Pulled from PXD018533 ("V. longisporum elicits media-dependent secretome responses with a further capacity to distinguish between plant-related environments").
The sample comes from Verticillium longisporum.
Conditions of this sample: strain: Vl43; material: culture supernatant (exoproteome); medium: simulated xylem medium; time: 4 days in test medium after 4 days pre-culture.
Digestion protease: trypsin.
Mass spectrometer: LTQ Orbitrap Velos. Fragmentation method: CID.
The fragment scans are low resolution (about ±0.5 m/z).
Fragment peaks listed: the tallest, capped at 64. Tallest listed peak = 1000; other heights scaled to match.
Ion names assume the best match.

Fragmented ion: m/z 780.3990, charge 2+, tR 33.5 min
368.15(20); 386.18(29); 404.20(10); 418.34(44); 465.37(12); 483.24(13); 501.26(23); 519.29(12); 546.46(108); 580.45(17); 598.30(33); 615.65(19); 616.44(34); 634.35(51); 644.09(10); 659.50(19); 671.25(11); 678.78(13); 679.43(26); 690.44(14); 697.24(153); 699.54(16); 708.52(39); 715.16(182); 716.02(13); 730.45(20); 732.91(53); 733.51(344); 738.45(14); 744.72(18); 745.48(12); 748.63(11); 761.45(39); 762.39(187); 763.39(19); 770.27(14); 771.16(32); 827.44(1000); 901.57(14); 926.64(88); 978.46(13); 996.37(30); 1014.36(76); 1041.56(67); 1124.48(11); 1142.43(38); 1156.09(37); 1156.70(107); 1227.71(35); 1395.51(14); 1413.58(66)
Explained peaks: 418.34 [y4] | 546.46 [y5 +Q] | 730.45 [y7 +AI] | 827.44 [y8 +P] | 926.64 [y9 +V] | 1041.56 [y10 +D] | 1156.70 [y11 +D] | 1227.71 [y12 +A] | 708.52 [y14++ +ST] | 634.35 [b7] | 733.51 [b8 +V] | 1014.36 [b11 +PAI] | 1142.43 [b12 +Q] | 1413.58 [b15 +SAI] | 386.18 [b5-H2O] | 501.26 [b6-H2O] | 616.44 [b7-H2O] | 715.16 [b8-H2O] | 996.37 [b11-H2O] | 716.02 [b8-H2O 13C]
Match: GSSTADDVPAIQSAIK
Match confidence: 0.99
Modified residues: none | Calculated mass: 1558.7839 Da | Error: -0.3 ppm | Explained intensity: 73% | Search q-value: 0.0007 | Observed mass: 1558.783 Da | Specificity: one end was not made by the enzyme